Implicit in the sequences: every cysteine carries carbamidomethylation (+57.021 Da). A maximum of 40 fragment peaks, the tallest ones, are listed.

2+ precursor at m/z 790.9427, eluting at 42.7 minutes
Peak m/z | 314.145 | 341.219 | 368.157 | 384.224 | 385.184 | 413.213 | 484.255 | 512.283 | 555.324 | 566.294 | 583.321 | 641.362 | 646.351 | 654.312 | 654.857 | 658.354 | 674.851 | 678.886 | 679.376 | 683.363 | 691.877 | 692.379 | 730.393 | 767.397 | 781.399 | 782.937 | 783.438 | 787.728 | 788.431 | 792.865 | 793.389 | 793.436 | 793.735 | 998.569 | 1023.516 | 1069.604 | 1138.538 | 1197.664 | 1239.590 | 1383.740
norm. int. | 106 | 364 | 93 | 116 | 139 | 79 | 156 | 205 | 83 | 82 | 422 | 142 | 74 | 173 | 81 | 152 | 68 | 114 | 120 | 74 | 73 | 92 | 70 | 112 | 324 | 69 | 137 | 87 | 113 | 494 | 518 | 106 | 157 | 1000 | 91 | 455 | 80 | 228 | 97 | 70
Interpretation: VVGQQAPIFTQAPPK - near certain, 99%
Formula: C73H117N19O20
Monoisotopic mass: 1579.8722 Da
Precursor mass error: -0.9 ppm
Intensity explained: 56%
Backbone bonds with an ion: 7 of 14
Residues whose order the peaks leave open: G3-Q4, P7-I8, T10-A12, P13-K15
Explained peaks:
314.145: int(GQQ)
341.219: y3
384.224: b4
385.184: int(GQQA)
413.213: int(VGQQ)
512.283: b5
555.324: a6
566.294: b6-NH3
583.321: b6
641.362: y6
654.857: y12-NH3²⁺
658.354: int(PIFTQA)
683.363: y13-NH3²⁺
691.877: y13²⁺
692.379: y13²⁺ iso1
788.431: y7
998.569: y9
1069.604: y10
1197.664: y11

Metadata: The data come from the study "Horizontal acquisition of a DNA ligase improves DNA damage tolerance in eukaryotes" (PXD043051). The sample analysed here came from Adineta vaga. Conditions of this sample: material: whole animal soluble protein extract. Cleaved with trypsin. These spectra were measured on timsTOF Pro.